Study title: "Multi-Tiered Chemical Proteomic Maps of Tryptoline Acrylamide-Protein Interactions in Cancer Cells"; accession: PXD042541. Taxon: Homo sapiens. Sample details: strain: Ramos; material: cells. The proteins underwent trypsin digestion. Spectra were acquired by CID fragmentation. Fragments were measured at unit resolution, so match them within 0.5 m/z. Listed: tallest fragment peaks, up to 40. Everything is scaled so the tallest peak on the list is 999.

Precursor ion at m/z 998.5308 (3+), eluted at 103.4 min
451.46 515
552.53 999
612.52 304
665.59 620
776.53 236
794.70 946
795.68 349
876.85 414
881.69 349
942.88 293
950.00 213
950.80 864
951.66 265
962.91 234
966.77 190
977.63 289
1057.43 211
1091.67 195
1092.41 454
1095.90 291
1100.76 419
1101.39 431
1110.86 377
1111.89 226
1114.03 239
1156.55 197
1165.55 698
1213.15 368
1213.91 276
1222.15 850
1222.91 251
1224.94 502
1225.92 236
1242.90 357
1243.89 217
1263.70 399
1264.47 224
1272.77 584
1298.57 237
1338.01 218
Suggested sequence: NERPDGVLLTFGGQTALNC[Carbamidomethyl]GVELTK[TMTpro], 99%
Elemental formula: C123[13C]7H214N34[15N]2O42S | Calculated monoisotopic mass: 2992.5613 Da | Matched intensity: 71% | Cleavages seen: 13 of 24 | Neutral mass: 2992.571 Da
Labelled peaks:
m/z 451.46: y1
m/z 552.53: y2
m/z 612.52: b5
m/z 665.59: y3
m/z 794.70: y4
m/z 795.68: y4 13C
m/z 876.85: y14++
m/z 881.69: b8
m/z 942.88: b18++
m/z 950.00: y15++
m/z 950.80: y6
m/z 951.66: y6 13C
m/z 966.77: a9
m/z 977.63: b9-NH3
m/z 1057.43: y17++
m/z 1091.67: b21-H2O++
m/z 1095.90: b10
m/z 1100.76: b21++
m/z 1110.86: y7
m/z 1111.89: y7 13C
m/z 1114.03: y18++
m/z 1156.55: b22-H2O++
m/z 1165.55: b22++
m/z 1224.94: y8
m/z 1225.92: y8 13C
m/z 1242.90: b11
m/z 1243.89: b11 13C
m/z 1338.01: y9